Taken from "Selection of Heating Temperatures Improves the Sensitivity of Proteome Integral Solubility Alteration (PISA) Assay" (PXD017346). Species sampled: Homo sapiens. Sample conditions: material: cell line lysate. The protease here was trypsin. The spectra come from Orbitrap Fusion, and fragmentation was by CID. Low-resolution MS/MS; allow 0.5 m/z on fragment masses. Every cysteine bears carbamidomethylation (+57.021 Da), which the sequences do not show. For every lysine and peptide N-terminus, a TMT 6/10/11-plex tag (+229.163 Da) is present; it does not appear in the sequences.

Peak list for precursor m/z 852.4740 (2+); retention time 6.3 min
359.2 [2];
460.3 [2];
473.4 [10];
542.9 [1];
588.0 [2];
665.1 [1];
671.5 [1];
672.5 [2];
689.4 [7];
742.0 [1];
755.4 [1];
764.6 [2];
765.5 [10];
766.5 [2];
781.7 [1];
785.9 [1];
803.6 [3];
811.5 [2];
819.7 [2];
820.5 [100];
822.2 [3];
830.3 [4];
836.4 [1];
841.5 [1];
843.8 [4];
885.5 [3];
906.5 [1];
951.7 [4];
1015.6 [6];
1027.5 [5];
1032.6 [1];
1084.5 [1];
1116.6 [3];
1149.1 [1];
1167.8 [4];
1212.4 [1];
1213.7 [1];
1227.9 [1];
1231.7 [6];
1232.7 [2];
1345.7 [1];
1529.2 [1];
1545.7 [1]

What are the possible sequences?
  ETQTPVM(+15.99)AQPK (confident)

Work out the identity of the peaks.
[(473.4, "y2"), (689.4, "b4"), (1231.7, "b9"), (1015.6, "y7"), (1116.6, "y8"), (885.5, "b6"), (1232.7, "b9 isotope"), (672.5, "y4"), (1032.6, "b7")]

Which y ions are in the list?
y2, y4, y7 and y8.

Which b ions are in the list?
b4, b6, b7 and b9.

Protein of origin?
Cytoplasmic dynein 1 intermediate chain 2 (DYNC1I2, Q13409), residues 159 to 169.